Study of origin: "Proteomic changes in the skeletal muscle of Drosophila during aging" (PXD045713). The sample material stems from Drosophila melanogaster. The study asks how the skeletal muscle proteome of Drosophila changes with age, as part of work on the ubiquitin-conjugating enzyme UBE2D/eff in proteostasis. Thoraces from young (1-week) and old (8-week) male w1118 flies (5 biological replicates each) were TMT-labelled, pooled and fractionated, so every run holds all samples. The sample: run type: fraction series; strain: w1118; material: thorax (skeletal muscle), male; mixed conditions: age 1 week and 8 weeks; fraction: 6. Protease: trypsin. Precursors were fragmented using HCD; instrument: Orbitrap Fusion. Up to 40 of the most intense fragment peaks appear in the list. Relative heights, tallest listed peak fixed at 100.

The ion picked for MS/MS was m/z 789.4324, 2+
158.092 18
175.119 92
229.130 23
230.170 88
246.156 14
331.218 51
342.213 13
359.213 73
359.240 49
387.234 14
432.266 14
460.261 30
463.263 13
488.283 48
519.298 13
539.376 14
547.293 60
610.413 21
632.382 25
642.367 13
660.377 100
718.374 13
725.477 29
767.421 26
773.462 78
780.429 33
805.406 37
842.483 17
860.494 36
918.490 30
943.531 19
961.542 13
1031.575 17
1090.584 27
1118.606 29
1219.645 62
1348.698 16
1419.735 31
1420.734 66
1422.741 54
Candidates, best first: {"[TMT6plex]-ETSLLSTEELAR": 0.99}
Chemical formula: C64[13C]4H117N16[15N]O25
Cleavages seen: 11 of 11
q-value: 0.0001
Source protein: Short stop, isoform H (shot, A1Z9J3)
Residues: 5441-5452
Neutral mass: 1576.850 Da
Peaks accounted for: {"158.09": "y1-17", "175.12": "y1", "229.13": "y2-17", "230.17": "cleaved tag", "246.16": "y2", "331.22": "a1", "342.21": "y3-17", "359.21": "b1", "359.24": "y3", "432.27": "a2", "460.26": "b2", "488.28": "y4", "519.30": "a3", "547.29": "b3", "632.38": "a4", "642.37": "b4-18", "660.38": "b4", "718.37": "y6", "773.46": "b5", "780.43": "prec-18(2+)", "805.41": "y7", "842.48": "b6-18", "860.49": "b6", "918.49": "y8", "943.53": "b7-18", "961.54": "b7", "1031.58": "y9", "1090.58": "b8", "1118.61": "y10"}